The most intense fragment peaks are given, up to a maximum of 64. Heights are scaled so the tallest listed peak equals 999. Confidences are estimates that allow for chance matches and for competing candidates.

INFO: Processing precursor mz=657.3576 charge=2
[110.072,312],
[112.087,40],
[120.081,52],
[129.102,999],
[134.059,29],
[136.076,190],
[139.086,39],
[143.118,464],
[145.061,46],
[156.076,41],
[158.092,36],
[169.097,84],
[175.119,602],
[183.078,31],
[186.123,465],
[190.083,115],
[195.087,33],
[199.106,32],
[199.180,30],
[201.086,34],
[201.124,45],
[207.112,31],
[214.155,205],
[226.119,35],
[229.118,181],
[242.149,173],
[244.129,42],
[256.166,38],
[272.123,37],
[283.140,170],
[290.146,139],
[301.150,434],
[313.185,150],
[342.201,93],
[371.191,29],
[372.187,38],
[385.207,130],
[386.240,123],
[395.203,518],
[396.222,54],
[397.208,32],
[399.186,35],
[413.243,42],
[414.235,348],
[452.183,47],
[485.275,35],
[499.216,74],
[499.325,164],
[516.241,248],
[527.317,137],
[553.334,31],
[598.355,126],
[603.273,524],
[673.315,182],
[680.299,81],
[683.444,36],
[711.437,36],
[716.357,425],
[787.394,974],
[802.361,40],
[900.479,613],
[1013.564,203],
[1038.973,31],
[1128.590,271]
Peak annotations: y1 at 175.119, y2 at 290.146, y4 at 516.241, y5 at 603.273, y6 at 716.357, y7 at 787.394, y8 at 900.479, y9 at 1013.564, y10 at 1128.590, b2 at 186.123, b3 at 301.150, b4 at 414.235, b5 at 527.317, b6 at 598.355, b7 at 711.437, y1-NH3 at 158.092, y4-NH3 at 499.216, b2-NH3 at 169.097, b3-H2O at 283.140, b4-H2O at 396.222, b4-NH3 at 397.208, a4 at 386.240, a5 at 499.325, a7 at 683.444, int LS at 201.124, int DL at 229.118, int KD at 244.129, int DLL at 342.201, immonium R-NH3 at 112.087
Suggested sequence: GKDLLALSPEDR, firm
Theoretical neutral mass: 1312.6987 Da | Precursor mass error: +1.5 ppm | Intensity explained: 61% | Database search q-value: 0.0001 | Protein match: Probable ATP-dependent transporter SufC (sufC, P77499) | Location: 64-75 | Precursor neutral mass: 1312.701 Da

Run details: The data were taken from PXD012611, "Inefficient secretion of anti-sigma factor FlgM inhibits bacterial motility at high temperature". organism=Escherichia coli. Recorded for this sample: run type: fraction series; material: cells; pool: peptides of all growth temperatures (37°C and 42°C); extract: high pH reversed-phase peptide fraction. The sample was digested using trypsin. Spectra were acquired on Q Exactive.